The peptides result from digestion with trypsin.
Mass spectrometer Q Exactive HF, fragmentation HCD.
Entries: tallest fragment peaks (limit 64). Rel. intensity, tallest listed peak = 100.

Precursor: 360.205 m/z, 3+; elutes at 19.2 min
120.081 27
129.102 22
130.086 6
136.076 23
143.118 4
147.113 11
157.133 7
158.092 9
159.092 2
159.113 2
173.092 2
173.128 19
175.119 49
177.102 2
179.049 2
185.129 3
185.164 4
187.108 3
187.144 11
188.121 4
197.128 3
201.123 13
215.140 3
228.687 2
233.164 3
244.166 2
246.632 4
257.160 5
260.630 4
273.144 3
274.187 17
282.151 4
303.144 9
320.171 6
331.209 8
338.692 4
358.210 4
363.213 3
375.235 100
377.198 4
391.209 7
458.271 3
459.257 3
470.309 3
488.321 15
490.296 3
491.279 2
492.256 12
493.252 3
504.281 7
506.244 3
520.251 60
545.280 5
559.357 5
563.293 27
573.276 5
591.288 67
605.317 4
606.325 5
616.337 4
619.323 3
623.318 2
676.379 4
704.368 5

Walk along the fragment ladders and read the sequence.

The precursor m/z of 360.205 at charge 3+ translates to a neutral mass of 1077.593 Da.

Series: y; read from: C-terminus; start: water plus a proton (19.018):
y1 175.119: +156.101 = R
y2 274.187: +99.068 = V
y3 375.235: +101.048 = T
y4 488.321: +113.086 = L/I
y5 559.357: +71.036 = A
Last y ion to MH+: 519.24 = residues left unassigned

Series: b; read from: N-terminus; start: a proton (1.007):
b2 320.171: +319.164 = possibly R + Y
b3 391.209: +71.038 = A
b4 520.251: +129.042 = E
b5 591.288: +71.037 = A
b6 704.368: +113.080 = L/I
Whole peptide (MH+, less water) minus the last b ion: 356.22 = residues left unassigned

Putting the steps together: [319.164 Da]AEALTVR. This is not a full sequence. L = Leu or Ile.

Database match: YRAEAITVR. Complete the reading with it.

YR accounts for the 319.164 gap (calc. 319.164).
Peptide mass: 1077.593 Da (calculated).

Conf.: high, 99%
Assigned peaks:
136.076 → immonium Y
157.133 → int. AI-CO
158.092 → y1-NH3
173.128 → int. TV-CO
175.119 → y1
185.129 → int. AI
187.144 → int. IT-CO
188.121 → y3^2
197.128 → int. IT-H2O
201.123 → int. TV
215.140 → int. IT
257.160 → y2-NH3
260.630 → b4^2
274.187 → y2
303.144 → b2-NH3
320.171 → b2
358.210 → y3-NH3
363.213 → a3
375.235 → y3
391.209 → b3
458.271 → y8^2
470.309 → y4-H2O
488.321 → y4
492.256 → a4
520.251 → b4
559.357 → y5
563.293 → a5
573.276 → b5-H2O
591.288 → b5
676.379 → a6
704.368 → b6